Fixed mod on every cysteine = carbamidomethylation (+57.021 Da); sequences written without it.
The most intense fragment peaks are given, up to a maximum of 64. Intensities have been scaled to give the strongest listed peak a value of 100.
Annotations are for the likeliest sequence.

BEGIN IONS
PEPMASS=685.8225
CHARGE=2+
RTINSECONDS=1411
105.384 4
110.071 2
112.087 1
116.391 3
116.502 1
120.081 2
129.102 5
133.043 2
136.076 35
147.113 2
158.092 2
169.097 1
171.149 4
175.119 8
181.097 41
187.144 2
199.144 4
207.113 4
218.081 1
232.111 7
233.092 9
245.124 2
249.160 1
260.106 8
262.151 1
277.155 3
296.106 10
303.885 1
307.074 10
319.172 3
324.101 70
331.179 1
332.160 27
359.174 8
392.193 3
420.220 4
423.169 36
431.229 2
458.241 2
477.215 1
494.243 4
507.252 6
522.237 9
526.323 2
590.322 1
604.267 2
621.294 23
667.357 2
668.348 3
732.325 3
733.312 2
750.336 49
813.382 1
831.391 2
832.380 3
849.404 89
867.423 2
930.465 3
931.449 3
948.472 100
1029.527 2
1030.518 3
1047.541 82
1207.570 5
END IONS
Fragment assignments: 175.119 [y1 +R]; 262.151 [y2 +S]; 319.172 [y3 +G]; 420.220 [y4 +T]; 507.252 [y5 +S]; 849.404 [y8 +VEN]; 948.472 [y9 +V]; 1047.541 [y10 +V]; 1207.570 [y11 +C]; 324.101 [b2 +YC]; 423.169 [b3 +V]; 522.237 [b4 +V]; 158.092 [y1-NH3]; 245.124 [y2-NH3]; 604.267 [y6-NH3]; 733.312 [y7-NH3]; 831.391 [y8-H2O]; 832.380 [y8-NH3]; 930.465 [y9-H2O]; 931.449 [y9-NH3]; 1029.527 [y10-H2O]; 1030.518 [y10-NH3]; 296.106 [a2]; 494.243 [a4]; 171.149 [int(VV-CO)]; 199.144 [int(VV)]; 232.111 [int(CV-CO)]; 260.106 [int(CV)]; 359.174 [int(CVV)]; 458.241 [int(CVVV)]; 112.087 [immonium R-NH3]; 133.043 [immonium C(cam)]; 136.076 [immonium Y]
Best hit: YCVVVENSTGSR
Match probability: 0.99
Mods: only the fixed ones
Mass error: +0.6 ppm
Matched intensity: 71%
Cleavages seen: 9 of 11
Protein: Titin (TTN, Q8WZ42)
Location: 17816-17827
Organism: Homo sapiens
Neutral mass: 1369.630 Da

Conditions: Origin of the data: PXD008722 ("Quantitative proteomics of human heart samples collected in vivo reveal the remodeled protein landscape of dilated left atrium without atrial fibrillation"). Sample organism: Homo sapiens. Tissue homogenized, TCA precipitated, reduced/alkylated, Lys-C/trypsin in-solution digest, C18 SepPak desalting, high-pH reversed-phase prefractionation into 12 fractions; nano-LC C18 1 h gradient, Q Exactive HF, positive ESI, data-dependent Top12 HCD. Recorded for this sample: material: right atrium biopsy; clinical group: mitral valve regurgitation; fraction: 1. Protein cleavage by trypsin. Note that fragmentation was by HCD.